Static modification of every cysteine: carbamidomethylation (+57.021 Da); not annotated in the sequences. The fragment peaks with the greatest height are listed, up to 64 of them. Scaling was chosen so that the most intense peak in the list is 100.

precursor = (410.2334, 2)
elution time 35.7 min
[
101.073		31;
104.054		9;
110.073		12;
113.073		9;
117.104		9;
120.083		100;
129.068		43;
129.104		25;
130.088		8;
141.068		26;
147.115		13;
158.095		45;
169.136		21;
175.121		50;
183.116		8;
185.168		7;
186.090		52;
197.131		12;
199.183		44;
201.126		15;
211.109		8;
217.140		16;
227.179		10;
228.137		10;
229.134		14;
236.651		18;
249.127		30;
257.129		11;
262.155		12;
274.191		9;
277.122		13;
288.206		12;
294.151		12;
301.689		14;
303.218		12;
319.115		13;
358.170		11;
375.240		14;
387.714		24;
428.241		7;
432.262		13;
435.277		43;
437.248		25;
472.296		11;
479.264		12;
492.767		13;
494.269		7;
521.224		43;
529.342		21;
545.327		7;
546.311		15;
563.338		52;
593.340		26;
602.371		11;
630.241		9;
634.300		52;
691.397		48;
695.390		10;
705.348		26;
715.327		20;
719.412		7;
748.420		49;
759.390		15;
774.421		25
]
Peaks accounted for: 175.121 y1 | 288.206 y2 | 435.277 y3 | 563.338 y4 | 691.397 y6 | 748.420 y7 | 129.068 b2 | 186.090 b3 | 257.129 b4 | 545.327 y4-18 | 546.311 y4-17 | 101.073 a2 | 158.095 a3 | 229.134 a4 | 120.083 immonium F
Plausible peptides:
* AGGAQFLR 0.99
PTMs: none | Backbone bonds with an ion: 7 of 7 | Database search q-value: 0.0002 | Order not fixed by the main ion series: none

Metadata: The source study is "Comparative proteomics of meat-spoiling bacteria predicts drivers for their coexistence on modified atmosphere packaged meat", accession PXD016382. Proteins were proteolysed with trypsin. Instrument = Q Exactive HF-X; fragmentation = HCD.